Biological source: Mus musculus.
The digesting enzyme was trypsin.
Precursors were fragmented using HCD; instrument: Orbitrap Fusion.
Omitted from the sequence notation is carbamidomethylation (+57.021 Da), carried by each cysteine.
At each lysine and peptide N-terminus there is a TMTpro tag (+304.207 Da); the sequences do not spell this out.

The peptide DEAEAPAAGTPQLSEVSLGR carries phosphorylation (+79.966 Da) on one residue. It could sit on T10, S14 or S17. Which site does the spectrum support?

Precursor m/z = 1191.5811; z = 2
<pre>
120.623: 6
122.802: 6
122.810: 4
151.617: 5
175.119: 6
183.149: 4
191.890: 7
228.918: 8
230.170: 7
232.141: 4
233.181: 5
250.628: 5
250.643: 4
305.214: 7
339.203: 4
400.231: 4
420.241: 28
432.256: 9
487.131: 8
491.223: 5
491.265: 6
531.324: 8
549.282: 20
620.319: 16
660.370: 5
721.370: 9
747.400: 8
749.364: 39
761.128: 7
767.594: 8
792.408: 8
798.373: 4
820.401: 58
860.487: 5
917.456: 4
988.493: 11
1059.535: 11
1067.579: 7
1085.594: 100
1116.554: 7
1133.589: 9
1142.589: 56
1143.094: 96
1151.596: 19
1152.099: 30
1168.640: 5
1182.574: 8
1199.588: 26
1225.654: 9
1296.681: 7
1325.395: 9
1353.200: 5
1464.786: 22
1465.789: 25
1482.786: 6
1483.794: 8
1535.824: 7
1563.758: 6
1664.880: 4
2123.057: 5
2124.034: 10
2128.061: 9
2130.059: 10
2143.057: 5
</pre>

Answer: T10 (DEAEAPAAGT[Phospho]PQLSEVSLGR). The assignment to T10 agrees with y7 at 747.400, y8 at 860.487 and y10 at 1085.594, while the assignment to S14 does not. There is a fit between y4 at 432.256, y5 at 531.324 and y10 at 1085.594 and T10, and none between y4 at 432.256, y5 at 531.324 and y10 at 1085.594 and S17.

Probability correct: 99%
Peak identities:
ion	m/z
y1	175.12
y2	232.14
y4	432.26
y5	531.32
y6	660.37
y7	747.40
y8	860.49
y10	1085.59
b1	420.24
b2	549.28
b3	620.32
b4	749.36
b5	820.40
b6	917.46
b7	988.49
b8	1059.54
b9	1116.55
y10-H2O	1067.58
y11-H3PO4	1168.64
y12-H3PO4	1225.65
y13-H3PO4	1296.68
y15-H3PO4	1464.79
y16-H3PO4	1535.82
b10-H3PO4	1199.59
a4	721.37
a5	792.41
p-H3PO4²⁺	1142.59
p-H2O²⁺	1182.57
internal PQL	339.20
whole tag	305.21
p-H3PO4²⁺ iso1	1143.09
y15-H3PO4 iso1	1465.79